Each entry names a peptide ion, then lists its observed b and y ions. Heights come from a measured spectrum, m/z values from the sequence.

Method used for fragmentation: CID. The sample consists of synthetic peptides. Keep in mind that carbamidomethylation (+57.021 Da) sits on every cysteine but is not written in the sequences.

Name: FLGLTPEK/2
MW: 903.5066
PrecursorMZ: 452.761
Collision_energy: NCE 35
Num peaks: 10
261.160 30 b2
318.181 2 b3
373.208 3 y3
431.265 4 b4
474.256 8 y4
532.313 2 b5
587.340 2 y5
644.361 100 y6
757.445 3 y7
758.408 2 b7

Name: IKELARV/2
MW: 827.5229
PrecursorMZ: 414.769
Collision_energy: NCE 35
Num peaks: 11
242.186 21 b2
242.660 2 b4++
274.187 1 y2
345.224 6 y3
356.229 11 b6++
358.227 24 y6++
371.229 8 b3
458.309 16 y4
484.313 2 b4
587.351 100 y5
715.446 2 y6

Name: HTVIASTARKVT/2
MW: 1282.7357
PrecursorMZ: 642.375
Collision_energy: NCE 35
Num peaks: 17
239.114 13 b2
338.182 4 b3
451.266 9 b4
503.330 2 y4
522.303 9 b5
523.322 4 y10++
533.312 24 b10++
574.367 71 y5
582.846 100 b11++
609.336 7 b6
675.415 7 y6
762.447 20 y7
833.484 24 y8
937.521 2 b9
946.568 27 y9
1045.636 31 y10
1146.684 7 y11

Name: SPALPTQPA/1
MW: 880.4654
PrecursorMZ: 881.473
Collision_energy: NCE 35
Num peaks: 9
315.166 1 y3
369.213 6 b4
466.266 1 b5
513.267 61 y5
567.314 3 b6
626.351 13 y6
695.372 100 b7
697.388 1 y7
792.425 21 b8

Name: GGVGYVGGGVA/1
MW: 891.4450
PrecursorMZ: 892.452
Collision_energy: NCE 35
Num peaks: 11
360.188 2 y5
434.203 6 b5
459.256 13 y6
533.272 24 b6
590.293 11 b7
622.320 4 y7
647.315 9 b8
679.341 10 y8
704.336 20 b9
778.409 5 y9
803.405 100 b10

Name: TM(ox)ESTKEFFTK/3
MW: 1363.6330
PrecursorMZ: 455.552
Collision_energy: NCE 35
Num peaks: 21
147.113 3 y1
248.160 5 y2
249.090 11 b2
347.657 2 b6++
378.133 6 b3
395.229 11 y3
400.221 4 y6++
412.179 4 b7++
450.745 2 y7++
485.713 3 b8++
494.261 27 y8++
542.297 15 y4
558.782 100 y9++
559.247 50 b9++
566.213 2 b5
609.771 5 b10++
632.300 44 y10++
671.340 17 y5
694.308 2 b6
799.435 1 y6
970.419 1 b8

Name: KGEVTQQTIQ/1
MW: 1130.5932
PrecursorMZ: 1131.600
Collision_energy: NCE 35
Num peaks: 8
414.235 1 b4
515.282 3 b5
643.341 7 b6
718.373 2 y6
771.400 15 b7
872.447 17 b8
985.531 100 b9
1003.505 5 y9

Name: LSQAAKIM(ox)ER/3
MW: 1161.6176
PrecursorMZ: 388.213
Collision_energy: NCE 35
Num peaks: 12
201.123 21 b2
282.644 3 y4++
329.182 2 b3
346.692 3 y5++
382.210 24 y6++
400.219 3 b4
417.729 47 y7++
451.197 2 y3
471.256 3 b5
481.758 99 y8++
525.274 100 y9++
564.281 3 y4

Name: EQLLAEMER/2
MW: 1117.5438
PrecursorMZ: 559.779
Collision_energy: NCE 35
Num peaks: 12
175.119 4 y1
258.108 4 b2
304.162 7 y2
371.193 4 b3
431.229 6 y7++
435.202 32 y3
484.277 5 b4
564.245 13 y4
635.282 100 y5
684.356 2 b6
748.366 31 y6
861.450 18 y7

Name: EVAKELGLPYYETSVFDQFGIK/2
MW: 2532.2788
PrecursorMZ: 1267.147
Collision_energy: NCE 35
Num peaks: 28
428.250 1 b4
557.293 1 b5
592.345 7 y5
670.377 3 b6
707.372 3 y6
727.398 2 b7
840.483 18 b8
854.441 8 y7
953.509 3 y8
1035.507 2 b18++
1040.541 5 y9
1100.599 3 b10
1117.573 9 y19++
1141.589 7 y10
1153.091 8 y20++
1194.094 1 b21++
1202.625 3 y21++
1392.705 3 b12
1433.695 6 y12
1493.752 1 b13
1596.758 3 y13
1679.853 3 b15
1693.811 100 y14
1806.895 6 y15
1826.921 2 b16
1863.916 14 y16
1941.948 7 b17
1977.000 7 y17

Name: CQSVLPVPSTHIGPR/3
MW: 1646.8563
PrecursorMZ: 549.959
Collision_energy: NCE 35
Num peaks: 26
272.172 6 y2
289.096 14 b2
290.172 3 y5++
329.193 8 y3
340.696 3 y6++
376.129 6 b3
384.212 2 y7++
432.738 100 y8++
442.277 7 y4
475.197 5 b4
482.272 4 y9++
530.799 33 y10++
579.336 4 y5
587.341 53 y11++
588.281 29 b5
603.800 3 b11++
636.875 13 y12++
660.342 4 b12++
680.384 71 y6
685.334 4 b6
688.853 2 b13++
744.420 2 y14++
767.416 11 y7
784.402 14 b7
864.469 36 y8
1060.590 3 y10

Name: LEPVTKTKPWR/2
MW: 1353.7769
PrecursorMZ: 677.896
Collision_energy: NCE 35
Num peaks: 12
458.251 9 y3
540.303 1 b5
556.832 100 y9++
586.346 3 y4
621.354 3 y10++
668.398 11 b6
687.394 7 y5
769.445 2 b7
815.489 4 y6
897.540 2 b8
916.536 6 y7
1112.657 6 y9

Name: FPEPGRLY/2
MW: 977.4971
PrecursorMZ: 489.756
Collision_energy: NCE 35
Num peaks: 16
182.081 4 y1
245.128 22 b2
295.165 7 y2
303.174 2 y5++
342.677 2 b6++
367.695 1 y6++
374.171 34 b3
399.219 4 b7++
416.222 83 y7++
471.224 6 b4
508.288 4 y4
605.341 100 y5
684.346 1 b6
734.383 35 y6
797.430 1 b7
831.436 5 y7

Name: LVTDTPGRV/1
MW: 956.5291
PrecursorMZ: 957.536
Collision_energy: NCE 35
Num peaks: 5
428.262 9 y4
529.309 100 y5
530.282 5 b5
644.336 2 y6
840.457 22 b8